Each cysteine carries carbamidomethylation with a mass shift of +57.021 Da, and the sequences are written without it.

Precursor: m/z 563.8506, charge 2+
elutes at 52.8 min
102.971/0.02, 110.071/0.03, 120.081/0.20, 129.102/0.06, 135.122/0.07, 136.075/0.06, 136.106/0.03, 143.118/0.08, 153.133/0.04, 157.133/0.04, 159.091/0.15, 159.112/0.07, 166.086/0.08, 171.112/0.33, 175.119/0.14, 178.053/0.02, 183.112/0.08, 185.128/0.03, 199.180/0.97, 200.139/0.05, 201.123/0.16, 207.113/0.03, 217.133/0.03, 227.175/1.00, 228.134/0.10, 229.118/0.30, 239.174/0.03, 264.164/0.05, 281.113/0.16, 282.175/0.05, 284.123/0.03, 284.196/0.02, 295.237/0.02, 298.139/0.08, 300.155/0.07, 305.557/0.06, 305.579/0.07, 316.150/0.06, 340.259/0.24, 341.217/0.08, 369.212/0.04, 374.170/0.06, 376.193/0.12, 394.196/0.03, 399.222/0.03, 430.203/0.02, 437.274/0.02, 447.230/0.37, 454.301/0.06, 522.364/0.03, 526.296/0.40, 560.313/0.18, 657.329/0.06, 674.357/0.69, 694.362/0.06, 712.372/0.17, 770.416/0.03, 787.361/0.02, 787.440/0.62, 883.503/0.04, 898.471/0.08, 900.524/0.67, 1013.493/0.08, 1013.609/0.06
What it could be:
1. LLLLNLASNR (firm, 99%)
Theoretical neutral mass: 1125.6870 Da | Precursor mass error: -0.3 ppm | Explained intensity: 61% | Bonds covered: 8 of 9 | Protein: Chondroadherin-like protein (Chadl, E9Q7T7) | Location: 111-120 | Taxon: Mus musculus | Neutral mass: 1125.687 Da | Stretches of unproven order: S8-N9
Peak assignments: internal LA-CO at 157.133 | y1 at 175.119 | internal LA at 185.128 | a2 at 199.180 | internal LN-CO at 200.139 | b2 at 227.175 | internal LN at 228.134 | b3 at 340.259 | internal LLN at 341.217 | y3 at 376.193 | y4-NH3 at 430.203 | y4 at 447.230 | internal LLLN at 454.301 | y5 at 560.313 | y6-NH3 at 657.329 | y6 at 674.357 | y7-NH3 at 770.416 | y7 at 787.440 | y8-NH3 at 883.503 | y8 at 900.524 | y9 at 1013.609

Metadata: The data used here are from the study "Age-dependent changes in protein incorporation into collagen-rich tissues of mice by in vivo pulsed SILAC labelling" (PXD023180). This one is from Mus musculus. Bone/cartilage: DTT/IAA, 4 M GuHCl, trypsin; plasma and cryomilled skin: urea/SDS extraction, methanol/chloroform precipitation, trypsin; C18 SPE. Nano-LC (50 cm EASY-Spray, 60 min gradient) on Orbitrap Fusion Lumos or Q Exactive HF. Sample details: treatment: pulsed SILAC heavy lysine diet. Proteolysis: trypsin. Fragmentation type: HCD.